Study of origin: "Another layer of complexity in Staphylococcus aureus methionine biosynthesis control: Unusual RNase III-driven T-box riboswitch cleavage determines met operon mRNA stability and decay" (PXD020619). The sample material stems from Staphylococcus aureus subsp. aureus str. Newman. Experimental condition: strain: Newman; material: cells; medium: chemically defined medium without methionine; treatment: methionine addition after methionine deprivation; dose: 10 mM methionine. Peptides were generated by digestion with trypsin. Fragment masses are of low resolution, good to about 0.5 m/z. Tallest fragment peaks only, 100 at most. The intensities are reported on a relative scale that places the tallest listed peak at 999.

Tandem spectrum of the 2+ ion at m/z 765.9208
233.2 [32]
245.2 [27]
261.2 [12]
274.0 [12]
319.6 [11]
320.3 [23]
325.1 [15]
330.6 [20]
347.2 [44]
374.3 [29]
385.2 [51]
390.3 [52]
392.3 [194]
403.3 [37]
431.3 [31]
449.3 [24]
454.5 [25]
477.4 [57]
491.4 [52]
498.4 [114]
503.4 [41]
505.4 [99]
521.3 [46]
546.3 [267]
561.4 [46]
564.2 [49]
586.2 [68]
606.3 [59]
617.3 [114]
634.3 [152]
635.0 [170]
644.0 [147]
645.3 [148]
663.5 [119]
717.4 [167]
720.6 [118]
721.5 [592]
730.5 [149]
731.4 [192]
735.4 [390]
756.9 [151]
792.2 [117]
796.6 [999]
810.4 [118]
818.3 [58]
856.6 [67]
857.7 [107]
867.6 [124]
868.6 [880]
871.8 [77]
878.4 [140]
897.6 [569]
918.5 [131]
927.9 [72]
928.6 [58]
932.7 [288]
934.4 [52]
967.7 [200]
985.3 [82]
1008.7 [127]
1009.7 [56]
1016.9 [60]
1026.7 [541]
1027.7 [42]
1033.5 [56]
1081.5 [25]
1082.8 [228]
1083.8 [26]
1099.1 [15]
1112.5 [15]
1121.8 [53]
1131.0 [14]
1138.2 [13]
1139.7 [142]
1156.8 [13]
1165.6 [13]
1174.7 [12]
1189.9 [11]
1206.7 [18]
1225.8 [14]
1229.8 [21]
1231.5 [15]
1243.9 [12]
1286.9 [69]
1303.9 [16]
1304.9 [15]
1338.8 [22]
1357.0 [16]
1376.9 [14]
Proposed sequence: MLFIETPSNPLLR
Reliability: near certain
Modifications: none; Molecular formula: C70H115N17O19S; Theoretical neutral mass: 1529.8276 Da; Explained intensity: 44%; Cleavages seen: 6 of 12; Stretches of unproven order: M1-L2, P7-N9, P10-R13
Fragment annotation: 796.6 [y7] | 897.6 [y8] | 1026.7 [y9] | 735.4 [b6] | 392.3 [b3] | 635.0 [y11-H2O++] | 717.4 [b6-H2O] | 634.3 [b5] | 756.9 [parent-H2O++] | 644.0 [y11++] | 1139.7 [y10] | 1008.7 [y9-H2O] | 498.4 [y4] | 505.4 [b4] | 1286.9 [y11] | 606.3 [a5] | 477.4 [a4] | 1033.5 [b9] | 1121.8 [y10-H2O] | 1027.7 [y9 iso1] | 374.3 [b3-H2O] | 245.2 [b2] | 449.3 [y8++] | 1338.8 [b12-H2O]